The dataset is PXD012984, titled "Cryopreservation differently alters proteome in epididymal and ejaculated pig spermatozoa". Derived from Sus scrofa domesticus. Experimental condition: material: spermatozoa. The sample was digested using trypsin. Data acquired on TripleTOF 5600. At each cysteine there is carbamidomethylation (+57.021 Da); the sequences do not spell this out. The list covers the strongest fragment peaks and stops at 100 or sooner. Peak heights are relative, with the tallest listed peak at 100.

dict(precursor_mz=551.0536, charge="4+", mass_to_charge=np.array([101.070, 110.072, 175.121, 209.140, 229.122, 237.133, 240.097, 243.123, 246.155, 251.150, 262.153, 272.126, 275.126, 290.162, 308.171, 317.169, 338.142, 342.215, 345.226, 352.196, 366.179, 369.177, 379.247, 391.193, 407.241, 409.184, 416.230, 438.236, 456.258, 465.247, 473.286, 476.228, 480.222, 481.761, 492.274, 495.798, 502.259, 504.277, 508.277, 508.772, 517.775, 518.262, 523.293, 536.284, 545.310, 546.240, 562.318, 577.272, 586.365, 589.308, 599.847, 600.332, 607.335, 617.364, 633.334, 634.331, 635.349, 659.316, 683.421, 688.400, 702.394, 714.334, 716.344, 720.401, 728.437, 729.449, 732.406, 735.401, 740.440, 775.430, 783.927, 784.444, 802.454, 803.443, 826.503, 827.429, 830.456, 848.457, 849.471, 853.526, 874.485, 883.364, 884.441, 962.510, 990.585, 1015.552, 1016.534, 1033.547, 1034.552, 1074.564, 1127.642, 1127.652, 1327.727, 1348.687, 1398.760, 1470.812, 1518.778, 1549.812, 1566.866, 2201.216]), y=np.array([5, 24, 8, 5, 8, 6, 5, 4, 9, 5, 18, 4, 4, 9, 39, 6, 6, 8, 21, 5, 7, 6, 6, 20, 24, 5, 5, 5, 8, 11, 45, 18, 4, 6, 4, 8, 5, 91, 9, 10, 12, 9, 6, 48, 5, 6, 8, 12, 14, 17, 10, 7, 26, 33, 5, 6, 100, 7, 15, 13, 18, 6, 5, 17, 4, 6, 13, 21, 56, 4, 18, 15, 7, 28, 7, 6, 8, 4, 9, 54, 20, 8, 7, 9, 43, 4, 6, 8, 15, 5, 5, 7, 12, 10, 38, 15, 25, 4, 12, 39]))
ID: GIHVEVPAAEAHHLGPLQVAR [very high]
Modified residues: none
Elemental formula: C98H157N31O27
Monoisotopic mass: 2200.1865 Da
Matched intensity: 58%
Backbone bonds with an ion: 18 of 20
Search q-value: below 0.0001
Order not fixed by the main ion series: G1-H3
Fragment assignments: imm(Q) = 101.070, imm(H) = 110.072, y1+ = 175.121, int. HV-CO = 209.140, int. HV = 237.133, y2+ = 246.155, int. IH = 251.150, int. AAE = 272.126, int. HH = 275.126, b3-H2O+ = 290.162, b3+ = 308.171, y6++ = 342.215, y3+ = 345.226, int. HVE = 366.179, int. PAAE = 369.177, a4+ = 379.247, b4+ = 407.241, int. AEAH = 409.184, y4-NH3+ = 456.258, int. HVEV = 465.247, y4+ = 473.286, y9++ = 495.798, b10++ = 502.259, b5-H2O+ = 518.262, b5+ = 536.284, int. PAAEAH = 577.272, y5+ = 586.365, y11++ = 599.847, b6+ = 635.349, y6+ = 683.421, b7+ = 732.406, y14++ = 735.401, y7+ = 740.440, y15-NH3++ = 775.430, y15++ = 783.927, b8+ = 803.443, y8+ = 853.526, b9+ = 874.485, y9+ = 990.585, b11+ = 1074.564, y10+ = 1127.642, y12+ = 1327.727, b13+ = 1348.687, y13+ = 1398.760, b15+ = 1518.778, y15-NH3+ = 1549.812, y15+ = 1566.866